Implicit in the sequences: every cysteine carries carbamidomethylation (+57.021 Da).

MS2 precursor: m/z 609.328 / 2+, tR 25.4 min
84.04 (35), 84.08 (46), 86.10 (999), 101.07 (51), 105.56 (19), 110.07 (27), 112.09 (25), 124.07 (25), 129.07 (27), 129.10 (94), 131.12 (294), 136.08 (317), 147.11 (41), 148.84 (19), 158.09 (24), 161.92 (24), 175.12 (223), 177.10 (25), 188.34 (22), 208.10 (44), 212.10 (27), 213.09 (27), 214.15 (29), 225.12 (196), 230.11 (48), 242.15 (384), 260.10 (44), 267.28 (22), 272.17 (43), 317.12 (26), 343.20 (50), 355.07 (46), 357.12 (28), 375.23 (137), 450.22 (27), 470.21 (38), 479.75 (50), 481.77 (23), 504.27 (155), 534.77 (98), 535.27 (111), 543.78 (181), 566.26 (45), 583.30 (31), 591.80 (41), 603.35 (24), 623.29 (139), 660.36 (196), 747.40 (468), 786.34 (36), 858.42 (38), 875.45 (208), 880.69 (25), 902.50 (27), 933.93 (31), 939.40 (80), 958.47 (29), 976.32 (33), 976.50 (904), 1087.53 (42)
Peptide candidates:
1) IQTQSGVESIR, 99%
Cleavages seen: 8 of 10 | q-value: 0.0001 | Protein: FUSE-binding protein 2 / KH-type splicing regulatory protein (TGGT1_216670, S7VUJ0) | Protein positions: 778-788 | Organism: Toxoplasma gondii
Ion assignments:
| m/z | ion |
|---|---|
| 86.10 | L/I immonium |
| 976.50 | y9+ |
| 747.40 | y7+ |
| 242.15 | b2+ |
| 175.12 | y1+ |
| 875.45 | y8+ |
| 660.36 | y6+ |
| 225.12 | b2-NH3+ |
| 543.78 | y10-H2O++ |
| 504.27 | y4+ |
| 375.23 | y3+ |
| 101.07 | Q immonium |
| 479.75 | y9-H2O++ |
| 343.20 | b3+ |
| 230.11 | int(QT) |
| 1087.53 | y10-NH3+ |
| 858.42 | y8-NH3+ |
| 84.04 | E-H2O immonium |
| 214.15 | a2+ |
| 212.10 | int(QT-H2O) |
| 112.09 | R-NH3 immonium |
| 603.35 | y5+ |
| 158.09 | y1-NH3+ |

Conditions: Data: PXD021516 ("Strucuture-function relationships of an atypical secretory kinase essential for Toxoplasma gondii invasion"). The sample was prepared from Toxoplasma gondii GT1. Peptides were generated by digestion with trypsin. Acquisition instrument: Q Exactive Plus.